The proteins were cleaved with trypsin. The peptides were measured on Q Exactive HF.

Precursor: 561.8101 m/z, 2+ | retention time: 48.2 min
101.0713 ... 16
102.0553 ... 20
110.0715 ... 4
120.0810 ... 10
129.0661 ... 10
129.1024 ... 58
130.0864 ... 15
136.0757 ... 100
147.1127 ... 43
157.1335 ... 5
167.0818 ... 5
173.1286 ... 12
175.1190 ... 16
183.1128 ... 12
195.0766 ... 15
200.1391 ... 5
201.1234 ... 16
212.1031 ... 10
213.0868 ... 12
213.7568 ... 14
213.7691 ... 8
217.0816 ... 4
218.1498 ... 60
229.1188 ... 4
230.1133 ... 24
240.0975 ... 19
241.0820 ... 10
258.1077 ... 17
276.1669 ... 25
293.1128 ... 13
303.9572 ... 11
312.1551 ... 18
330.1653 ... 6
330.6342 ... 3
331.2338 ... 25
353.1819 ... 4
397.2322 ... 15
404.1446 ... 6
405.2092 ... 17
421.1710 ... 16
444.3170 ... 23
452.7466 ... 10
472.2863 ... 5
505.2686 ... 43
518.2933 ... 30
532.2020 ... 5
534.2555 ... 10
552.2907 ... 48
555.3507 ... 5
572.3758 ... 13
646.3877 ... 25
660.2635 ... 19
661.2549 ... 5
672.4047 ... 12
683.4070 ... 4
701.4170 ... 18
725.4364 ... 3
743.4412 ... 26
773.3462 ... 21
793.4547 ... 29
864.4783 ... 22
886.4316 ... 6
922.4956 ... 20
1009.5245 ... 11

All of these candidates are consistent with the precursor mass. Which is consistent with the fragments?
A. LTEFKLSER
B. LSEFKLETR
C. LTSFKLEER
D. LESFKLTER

B fits best.

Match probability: 0.99
Explained peaks: 505.2686 (y8++), 518.2933 (y4+), 793.4547 (y6+), 276.1669 (y2+), 646.3877 (y5+), 102.0553 (immonium E), 922.4956 (y7+), 312.1551 (b3-H2O+), 405.2092 (y3+), 201.1234 (b2+), 175.1190 (y1+), 397.2322 (y6++), 173.1286 (a2+), 183.1128 (b2-H2O+), 1009.5245 (y8+), 452.7466 (y7-H2O++), 120.0810 (immonium F), 330.1653 (b3+)
Apparently also in the isolation window: QEYEQLIAK (2+), giving 147.1127 (y1+), 218.1498 (y2+), 258.1077 (b2+), 331.2338 (y3+), 421.1710 (b3+), 444.3170 (y4+), 572.3758 (y5+), 701.4170 (y6+), 864.4783 (y7+)